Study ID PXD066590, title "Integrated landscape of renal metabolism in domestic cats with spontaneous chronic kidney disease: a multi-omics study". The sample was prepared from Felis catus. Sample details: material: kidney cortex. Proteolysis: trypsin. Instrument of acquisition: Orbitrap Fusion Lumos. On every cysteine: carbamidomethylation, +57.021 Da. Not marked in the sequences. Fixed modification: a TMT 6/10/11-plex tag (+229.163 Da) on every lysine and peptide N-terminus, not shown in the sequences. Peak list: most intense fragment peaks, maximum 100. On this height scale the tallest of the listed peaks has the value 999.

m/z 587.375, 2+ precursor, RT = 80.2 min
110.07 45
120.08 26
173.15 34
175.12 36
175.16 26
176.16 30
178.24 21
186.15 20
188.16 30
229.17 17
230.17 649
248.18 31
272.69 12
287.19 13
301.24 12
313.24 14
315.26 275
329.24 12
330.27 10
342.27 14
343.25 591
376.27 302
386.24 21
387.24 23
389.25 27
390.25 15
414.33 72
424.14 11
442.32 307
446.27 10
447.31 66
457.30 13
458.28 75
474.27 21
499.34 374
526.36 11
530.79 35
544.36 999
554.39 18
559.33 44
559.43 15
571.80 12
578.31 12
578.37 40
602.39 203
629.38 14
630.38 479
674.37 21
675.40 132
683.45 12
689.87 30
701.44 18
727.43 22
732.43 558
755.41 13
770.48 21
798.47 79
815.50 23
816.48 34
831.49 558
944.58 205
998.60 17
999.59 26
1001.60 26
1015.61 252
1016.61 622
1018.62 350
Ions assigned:
y1 +K: 376.27
y2 +A: 447.31
y3 +P: 544.36
y4 +M: 675.40
y5 +G: 732.43
y6 +V: 831.49
b1 +L: 343.25
b2 +V: 442.32
b3 +G: 499.34
b4 +M: 630.38
b5 +P: 727.43
b6 +A: 798.47
y3-H2O: 526.36
a1: 315.26
a2: 414.33
a4: 602.39
a6: 770.48
p-H2O++: 578.37
whole tag: 230.17
Putative peptide: LVGMPAK, probability 0.99
Modified residues: only the fixed ones | Matched intensity: 70% | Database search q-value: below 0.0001 | Taxon: Felis catus | Neutral mass: 1172.735 Da